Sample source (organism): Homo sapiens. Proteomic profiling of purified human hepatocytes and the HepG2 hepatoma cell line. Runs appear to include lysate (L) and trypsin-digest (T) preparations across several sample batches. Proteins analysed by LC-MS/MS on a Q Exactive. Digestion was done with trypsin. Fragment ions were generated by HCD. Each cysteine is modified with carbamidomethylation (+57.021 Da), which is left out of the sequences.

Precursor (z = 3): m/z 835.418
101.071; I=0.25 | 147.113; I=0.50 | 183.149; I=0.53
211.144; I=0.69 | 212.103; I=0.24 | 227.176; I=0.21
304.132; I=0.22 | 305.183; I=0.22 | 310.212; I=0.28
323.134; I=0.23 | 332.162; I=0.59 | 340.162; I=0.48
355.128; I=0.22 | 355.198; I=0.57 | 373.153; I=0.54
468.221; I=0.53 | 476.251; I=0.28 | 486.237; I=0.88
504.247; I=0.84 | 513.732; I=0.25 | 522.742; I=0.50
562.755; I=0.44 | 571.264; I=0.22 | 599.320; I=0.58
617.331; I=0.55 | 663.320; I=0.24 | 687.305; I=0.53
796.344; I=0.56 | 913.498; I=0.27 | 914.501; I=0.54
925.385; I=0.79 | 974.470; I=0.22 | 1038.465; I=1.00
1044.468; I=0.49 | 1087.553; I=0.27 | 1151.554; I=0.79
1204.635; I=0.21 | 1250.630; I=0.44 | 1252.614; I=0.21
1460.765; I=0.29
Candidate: QFIDSNPNQPLVILEM[Oxidation]ESGASAK
ID confidence: 90%
Mods: oxidation on M16
Calculated mass: 2503.2265 Da
Intensity explained: 62%
From protein: Alanine--tRNA ligase, cytoplasmic (AARS1, P49588)
Position in protein: 847-869
Species: Homo sapiens
Observed mass: 2503.232 Da
Order taken from the database: Q1-D4, S5-Q9, P10-L11, M16-A20, S21-A22
Annotated peaks: y10 = 1038.465, b4-H2O = 486.237, b4 = 504.247, y11 = 1151.554, y9 = 925.385, PL internal = 211.144, y8 = 796.344, PL-CO internal = 183.149, b6-H2O = 687.305, y1 = 147.113, b9 = 1044.468, PNQ internal = 340.162, y12 = 1250.630, y14 = 1460.765, PLV internal = 310.212, a4 = 476.251, y11-CH4SO = 1087.553, a1 = 101.071, NP internal = 212.103, y10-CH4SO = 974.470, y3 = 305.183, parent 2+ = 1252.614, IL internal = 227.176